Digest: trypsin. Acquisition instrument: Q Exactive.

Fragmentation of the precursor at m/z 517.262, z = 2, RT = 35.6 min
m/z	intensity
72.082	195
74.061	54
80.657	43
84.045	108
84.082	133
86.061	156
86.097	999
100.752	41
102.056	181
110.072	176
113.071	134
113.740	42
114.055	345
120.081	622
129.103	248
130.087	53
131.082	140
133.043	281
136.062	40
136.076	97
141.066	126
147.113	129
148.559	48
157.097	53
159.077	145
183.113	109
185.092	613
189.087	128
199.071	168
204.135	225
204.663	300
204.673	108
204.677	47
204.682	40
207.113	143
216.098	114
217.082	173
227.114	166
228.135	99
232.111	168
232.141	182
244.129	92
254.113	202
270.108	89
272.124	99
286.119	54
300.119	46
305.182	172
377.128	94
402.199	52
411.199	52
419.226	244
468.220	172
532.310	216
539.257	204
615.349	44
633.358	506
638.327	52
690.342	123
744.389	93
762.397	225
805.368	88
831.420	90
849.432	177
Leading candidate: [Acetyl]-AASETLNTGK [0.99]
Formula: C42H72N12O18 | Monoisotopic mass: 1032.5088 Da | Bonds covered: 9 of 9 | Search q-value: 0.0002
What each peak is: 86.097 is imm(L/I), 185.092 is b2, 633.358 is y6, 114.055 is b1, 129.103 is y1-H2O, 419.226 is y4, 204.135 is y2, 762.397 is y7, 532.310 is y5, 254.113 is b3-H2O, 102.056 is imm(E), 849.432 is y8, 217.082 is int. SE, 305.182 is y3, 199.071 is int. SE-H2O, 86.061 is a1, 159.077 is int. AS, 131.082 is int. AS-CO, 84.082 is imm(K-NH3), 147.113 is y1, 189.087 is int. SE-CO, 141.066 is int. AS-H2O, 216.098 is int. NT, 84.045 is imm(E-H2O), 272.124 is b3, 228.135 is int. LN, 744.389 is y7-H2O, 244.129 is a3, 831.420 is y8-H2O, 74.061 is imm(T), 157.097 is a2, 130.087 is y1-NH3, 402.199 is y4-NH3, 615.349 is y6-H2O